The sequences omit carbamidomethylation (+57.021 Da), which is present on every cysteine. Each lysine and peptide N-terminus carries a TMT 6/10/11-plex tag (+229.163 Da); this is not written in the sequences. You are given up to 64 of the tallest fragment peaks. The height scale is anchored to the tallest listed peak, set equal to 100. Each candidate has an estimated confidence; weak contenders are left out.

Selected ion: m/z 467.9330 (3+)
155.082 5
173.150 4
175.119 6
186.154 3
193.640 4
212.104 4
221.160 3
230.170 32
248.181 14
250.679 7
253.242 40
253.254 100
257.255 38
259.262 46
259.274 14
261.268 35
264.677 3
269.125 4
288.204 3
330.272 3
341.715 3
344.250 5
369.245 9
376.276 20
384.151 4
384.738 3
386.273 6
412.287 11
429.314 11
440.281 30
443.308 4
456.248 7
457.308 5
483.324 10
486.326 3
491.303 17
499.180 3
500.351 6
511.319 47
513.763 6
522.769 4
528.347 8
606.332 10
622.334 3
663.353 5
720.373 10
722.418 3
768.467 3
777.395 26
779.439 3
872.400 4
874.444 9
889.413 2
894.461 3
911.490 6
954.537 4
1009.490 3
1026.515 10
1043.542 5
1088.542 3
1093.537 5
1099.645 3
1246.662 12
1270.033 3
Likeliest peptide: RAAPGGGDDK 0.99
Mods: only the fixed ones; Chemical formula: C53[13C]8H102N16[15N]2O19; Mass error: -0.4 ppm; Intensity explained: 42%; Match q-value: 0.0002
Labelled peaks: 376.276 (y1); 491.303 (y2); 606.332 (y3); 663.353 (y4); 720.373 (y5); 777.395 (y6); 874.444 (y7); 386.273 (b1); 193.640 (b1(2+)); 457.308 (b2); 528.347 (b3); 264.677 (b3(2+)); 341.715 (b5(2+)); 911.490 (b8); 456.248 (b8(2+)); 1026.515 (b9); 513.763 (b9(2+)); 440.281 (b2-NH3); 511.319 (b3-NH3); 722.418 (b6-NH3); 779.439 (b7-NH3); 894.461 (b8-NH3); 1009.490 (b9-NH3); 429.314 (a2); 500.351 (a3); 212.104 (internal-PGG); 269.125 (internal-PGGG); 384.151 (internal-PGGGD); 499.180 (internal-PGGGDD); 230.170 (whole tag)

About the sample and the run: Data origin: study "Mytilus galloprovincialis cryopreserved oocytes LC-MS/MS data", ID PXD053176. The sample under study is from Mytilus galloprovincialis. The sample: material: oocytes; multiplexed conditions: seawater control, DMSO 1.5 M, ethylene glycol 1.5 M, each cryoprotectant with flash freezing or monitored slow freezing; fraction: 3. The sample was digested using trypsin. Mass spectrometer used: LTQ Orbitrap Elite.